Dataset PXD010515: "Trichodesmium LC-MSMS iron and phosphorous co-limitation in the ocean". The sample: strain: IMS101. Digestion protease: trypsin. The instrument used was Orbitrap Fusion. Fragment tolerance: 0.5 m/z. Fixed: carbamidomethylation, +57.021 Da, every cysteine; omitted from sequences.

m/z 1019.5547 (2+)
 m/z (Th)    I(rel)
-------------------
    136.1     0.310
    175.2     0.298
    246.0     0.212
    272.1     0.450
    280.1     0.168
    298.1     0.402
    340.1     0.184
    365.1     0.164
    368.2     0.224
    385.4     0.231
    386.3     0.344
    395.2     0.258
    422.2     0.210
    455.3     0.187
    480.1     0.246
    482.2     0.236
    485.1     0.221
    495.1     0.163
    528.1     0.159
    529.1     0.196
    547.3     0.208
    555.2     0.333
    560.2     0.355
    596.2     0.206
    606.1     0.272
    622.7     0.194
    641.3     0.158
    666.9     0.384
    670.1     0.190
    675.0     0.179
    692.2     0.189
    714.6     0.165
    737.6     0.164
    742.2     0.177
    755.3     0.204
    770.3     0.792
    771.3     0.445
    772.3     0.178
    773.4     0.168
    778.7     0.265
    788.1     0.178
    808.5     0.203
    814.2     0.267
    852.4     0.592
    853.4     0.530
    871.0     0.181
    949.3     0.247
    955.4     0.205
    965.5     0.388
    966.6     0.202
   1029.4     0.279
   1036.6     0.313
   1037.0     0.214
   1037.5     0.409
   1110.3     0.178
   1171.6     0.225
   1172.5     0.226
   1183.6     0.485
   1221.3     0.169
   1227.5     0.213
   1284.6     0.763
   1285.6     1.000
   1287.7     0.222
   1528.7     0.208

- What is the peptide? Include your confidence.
  NSYEFITFALPSIIIGPR
Certainty: high
Other contenders: n/a

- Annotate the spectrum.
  {"y2": 272.1, "y5": 555.2, "y7": 755.3, "y8": 852.4, "y9": 965.5, "y10": 1036.6, "y11": 1183.6, "y12": 1284.6, "b3": 365.1, "imm Y": 136.1, "y9+i": 966.6}

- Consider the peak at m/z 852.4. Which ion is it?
  The ion y8 accounts for m/z 852.4: the last 8 residues (PSIIIGPR), charge 1+.

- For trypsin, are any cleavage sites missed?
  Zero missed sites.